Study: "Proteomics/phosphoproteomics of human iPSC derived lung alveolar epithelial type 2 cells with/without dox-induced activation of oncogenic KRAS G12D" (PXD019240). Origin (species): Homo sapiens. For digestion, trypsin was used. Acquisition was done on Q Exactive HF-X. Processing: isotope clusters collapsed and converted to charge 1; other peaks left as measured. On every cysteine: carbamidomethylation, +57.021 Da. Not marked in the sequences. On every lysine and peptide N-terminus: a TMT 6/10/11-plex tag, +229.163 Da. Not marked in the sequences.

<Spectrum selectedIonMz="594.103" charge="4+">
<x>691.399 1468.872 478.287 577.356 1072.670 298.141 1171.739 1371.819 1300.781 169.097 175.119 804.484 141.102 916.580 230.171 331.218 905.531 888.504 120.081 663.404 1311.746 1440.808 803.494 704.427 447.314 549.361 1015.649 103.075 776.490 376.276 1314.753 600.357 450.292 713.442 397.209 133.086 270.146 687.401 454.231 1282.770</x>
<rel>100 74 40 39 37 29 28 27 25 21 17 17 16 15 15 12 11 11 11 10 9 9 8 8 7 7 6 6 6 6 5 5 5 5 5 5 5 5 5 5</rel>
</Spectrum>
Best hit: TFVNITPAEVGVLVGKDR
Certainty: 99%
Next best: none
PTMs: only the fixed ones; Intensity explained: 93%; Bond coverage: 15 of 17; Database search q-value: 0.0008; Residues whose order the peaks leave open: G15-D17
Fragment matches: 175.119 -> y1 | 704.427 -> y4 | 803.494 -> y5 | 916.580 -> y6 | 1015.649 -> y7 | 1072.670 -> y8 | 1171.739 -> y9 | 1300.781 -> y10 | 1371.819 -> y11 | 1468.872 -> y12 | 331.218 -> b1 | 478.287 -> b2 | 577.356 -> b3 | 691.399 -> b4 | 804.484 -> b5 | 905.531 -> b6 | 687.401 -> y4-NH3 | 1282.770 -> y10-H2O | 888.504 -> b6-NH3 | 1440.808 -> b12-NH3 | 450.292 -> a2 | 549.361 -> a3 | 663.404 -> a4 | 776.490 -> a5 | 141.102 -> internal PA-CO | 169.097 -> internal PA | 270.146 -> internal TPA | 298.141 -> internal PAE | 397.209 -> internal PAEV | 454.231 -> internal PAEVG | 120.081 -> imm F | 230.171 -> cleaved tag